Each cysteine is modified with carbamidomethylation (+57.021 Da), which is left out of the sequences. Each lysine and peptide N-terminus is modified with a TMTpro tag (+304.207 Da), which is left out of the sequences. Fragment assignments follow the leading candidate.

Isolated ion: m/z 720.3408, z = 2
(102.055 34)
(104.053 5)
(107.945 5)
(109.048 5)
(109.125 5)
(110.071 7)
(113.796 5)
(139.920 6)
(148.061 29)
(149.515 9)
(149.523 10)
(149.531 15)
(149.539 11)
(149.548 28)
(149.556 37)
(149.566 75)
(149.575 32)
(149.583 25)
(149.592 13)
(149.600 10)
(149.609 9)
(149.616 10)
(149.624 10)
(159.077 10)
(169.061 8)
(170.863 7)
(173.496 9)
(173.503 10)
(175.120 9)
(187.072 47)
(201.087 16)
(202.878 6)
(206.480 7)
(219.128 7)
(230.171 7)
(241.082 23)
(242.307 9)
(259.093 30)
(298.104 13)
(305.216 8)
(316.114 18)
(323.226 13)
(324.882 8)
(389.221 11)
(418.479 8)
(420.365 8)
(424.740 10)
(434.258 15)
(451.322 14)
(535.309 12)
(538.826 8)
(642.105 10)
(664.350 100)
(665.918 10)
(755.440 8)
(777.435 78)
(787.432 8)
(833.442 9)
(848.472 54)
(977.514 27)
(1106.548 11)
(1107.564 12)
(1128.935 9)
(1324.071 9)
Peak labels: [(102.055, "imm(E)"), (148.061, "y1+"), (259.093, "y2-H2O+"), (305.216, "whole tag"), (316.114, "y3-H2O+"), (434.258, "b1+"), (535.309, "b2+"), (664.350, "b3+"), (777.435, "b4+"), (848.472, "b5+"), (977.514, "b6+"), (1106.548, "b7+")]
Match: ETELAEEGEE
Estimated probability: 99%
Modified residues: only the fixed ones
Elemental formula: C53[13C]7H95N11[15N]2O27
Theoretical neutral mass: 1438.6636 Da
Explained intensity: 38%
Cleavages seen: 8 of 9
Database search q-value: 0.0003
Measured neutral mass: 1438.667 Da

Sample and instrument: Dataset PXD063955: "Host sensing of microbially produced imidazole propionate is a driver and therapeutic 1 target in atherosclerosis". The material is from Mus musculus. Protein cleavage by trypsin. Mass spectrometer: Orbitrap Fusion. Fragmentation method: HCD.